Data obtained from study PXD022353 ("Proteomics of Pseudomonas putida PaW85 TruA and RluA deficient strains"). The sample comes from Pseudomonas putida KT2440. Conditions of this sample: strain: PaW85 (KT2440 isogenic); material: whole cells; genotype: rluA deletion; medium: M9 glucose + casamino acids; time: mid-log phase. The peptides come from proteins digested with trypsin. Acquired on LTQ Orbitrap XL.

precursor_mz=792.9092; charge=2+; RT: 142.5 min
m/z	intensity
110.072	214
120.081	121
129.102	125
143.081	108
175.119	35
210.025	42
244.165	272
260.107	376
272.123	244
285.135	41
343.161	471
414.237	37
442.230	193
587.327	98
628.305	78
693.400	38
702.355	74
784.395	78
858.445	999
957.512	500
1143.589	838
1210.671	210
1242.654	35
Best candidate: AAEAVWVGVDNQGLR [very strong]
Calculated mass: 1583.8056 Da
Explained intensity: 72%
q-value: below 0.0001
Protein: Imelysin-like domain-containing protein (PP_0909, Q88PE1)
Residues: 261-275
Precursor neutral mass: 1583.804 Da
Residues the ladder does not order: N11-L14
Interpreted peaks: 143.08 (b2) | 175.12 (y1) | 272.12 (b3) | 343.16 (b4) | 414.24 (a5) | 442.23 (b5) | 587.33 (y5) | 628.31 (b6) | 702.36 (y6) | 784.40 (b8) | 858.45 (y8) | 957.51 (y9) | 1143.59 (y10) | 1242.65 (y11)